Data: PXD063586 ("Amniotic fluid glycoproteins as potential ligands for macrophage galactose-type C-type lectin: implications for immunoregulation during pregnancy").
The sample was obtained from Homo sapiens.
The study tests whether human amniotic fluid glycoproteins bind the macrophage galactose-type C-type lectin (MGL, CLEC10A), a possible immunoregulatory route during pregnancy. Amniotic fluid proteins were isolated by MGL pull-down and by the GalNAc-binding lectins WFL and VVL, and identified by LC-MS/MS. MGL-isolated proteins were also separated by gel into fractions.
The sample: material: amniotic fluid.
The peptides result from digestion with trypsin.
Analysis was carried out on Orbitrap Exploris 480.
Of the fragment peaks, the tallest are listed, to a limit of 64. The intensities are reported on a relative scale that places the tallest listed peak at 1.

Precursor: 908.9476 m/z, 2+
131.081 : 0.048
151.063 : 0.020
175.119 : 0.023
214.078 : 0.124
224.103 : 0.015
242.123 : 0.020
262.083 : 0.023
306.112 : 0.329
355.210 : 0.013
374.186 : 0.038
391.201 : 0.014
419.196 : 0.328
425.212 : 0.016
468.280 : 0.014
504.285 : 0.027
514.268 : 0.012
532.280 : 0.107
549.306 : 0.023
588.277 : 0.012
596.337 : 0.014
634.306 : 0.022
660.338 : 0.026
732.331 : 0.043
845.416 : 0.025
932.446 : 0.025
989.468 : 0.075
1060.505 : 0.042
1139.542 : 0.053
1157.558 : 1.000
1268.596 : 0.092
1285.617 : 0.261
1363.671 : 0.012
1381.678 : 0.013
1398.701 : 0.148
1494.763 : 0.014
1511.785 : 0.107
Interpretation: [Carbamidomethyl]-TM[Oxidation]LLQPAGSLGSYSYR (80%) / something else (20%)
What each peak is:
ion	m/z
y1	175.119
y3	425.212
y4	588.277
y6	732.331
y7	845.416
y8	932.446
y9	989.468
y10	1060.505
y11	1157.558
y12	1285.617
y13	1398.701
y14	1511.785
b2	306.112
b3	419.196
b4	532.280
b5	660.338
y11-H2O	1139.542
y12-NH3	1268.596
y12-H2O++	634.306
y13-NH3	1381.678
y14-NH3	1494.763
b4-CH4SO	468.280
b4-H2O	514.268
b5-CH4SO	596.337
a1	131.081
a3	391.201
a4	504.285